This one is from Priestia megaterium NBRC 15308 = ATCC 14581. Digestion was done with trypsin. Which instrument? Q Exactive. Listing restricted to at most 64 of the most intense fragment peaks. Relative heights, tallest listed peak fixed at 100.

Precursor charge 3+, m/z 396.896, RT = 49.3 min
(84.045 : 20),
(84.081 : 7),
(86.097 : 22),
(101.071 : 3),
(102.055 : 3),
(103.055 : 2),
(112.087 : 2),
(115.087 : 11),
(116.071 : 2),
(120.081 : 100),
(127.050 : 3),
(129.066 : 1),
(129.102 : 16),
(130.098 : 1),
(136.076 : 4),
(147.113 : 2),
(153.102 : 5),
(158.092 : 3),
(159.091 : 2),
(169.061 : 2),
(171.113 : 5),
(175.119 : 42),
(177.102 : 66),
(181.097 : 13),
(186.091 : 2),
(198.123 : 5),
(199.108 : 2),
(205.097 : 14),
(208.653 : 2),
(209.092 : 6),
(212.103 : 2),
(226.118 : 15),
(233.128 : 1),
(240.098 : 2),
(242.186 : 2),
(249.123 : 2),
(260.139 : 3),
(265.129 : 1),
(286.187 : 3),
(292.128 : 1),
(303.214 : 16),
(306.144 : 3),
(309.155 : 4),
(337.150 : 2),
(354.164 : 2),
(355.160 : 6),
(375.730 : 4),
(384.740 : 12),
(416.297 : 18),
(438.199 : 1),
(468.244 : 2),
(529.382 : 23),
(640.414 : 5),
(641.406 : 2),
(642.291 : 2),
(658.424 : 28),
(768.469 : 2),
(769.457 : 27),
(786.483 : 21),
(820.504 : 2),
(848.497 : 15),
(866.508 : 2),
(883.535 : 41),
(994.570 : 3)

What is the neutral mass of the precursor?
1187.666 Da, the result of (m/z minus 1.00728) times 3.

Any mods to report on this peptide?
The answer is no.

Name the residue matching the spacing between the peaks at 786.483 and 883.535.
The spacing of 97.052 matches proline (P), whose residue mass is 97.053.

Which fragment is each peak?
175.119 = y1+ +R, 303.214 = y2+ +K, 416.297 = y3+ +L, 208.653 = y3++, 529.382 = y4+ +L, 658.424 = y5+ +E, 786.483 = y6+ +Q, 883.535 = y7+ +P, 205.097 = b2+ +GF, 306.144 = b3+ +T, 158.092 = y1-NH3+, 286.187 = y2-NH3+, 640.414 = y5-H2O+, 768.469 = y6-H2O+, 769.457 = y6-NH3+, 384.740 = y6-H2O++, 866.508 = y7-NH3+, 642.291 = b6-H2O+, 177.102 = a2+, 171.113 = TP-CO internal, 181.097 = TP-H2O internal, 198.123 = PQ-CO internal, 199.108 = TP internal, 226.118 = PQ internal, 242.186 = LK internal, 249.123 = FT internal, 337.150 = PQE-H2O internal, 355.160 = PQE internal, 468.244 = PQEL internal, 84.045 = E-H2O immonium, 84.081 = K-NH3 immonium, 86.097 = L/I immonium, 101.071 = Q immonium, 102.055 = E immonium, 112.087 = R-NH3 immonium, 120.081 = F immonium

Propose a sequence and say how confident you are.
GFTPQELLKR (high)

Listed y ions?
y1, y2, y3, y4, y5, y6 and y7.

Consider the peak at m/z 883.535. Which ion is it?
Peak m/z 883.535 -> y7+: the last 7 residues (PQELLKR), charge 1+.

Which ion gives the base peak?
The identity of the m/z 120.081 peak is F immonium: the immonium ion of phenylalanine.

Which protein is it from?
Cobalamin-independent methionine synthase MetE C-terminal/archaeal domain-containing protein (BG04_1726, A0A0B6AI05), residues 209 to 218.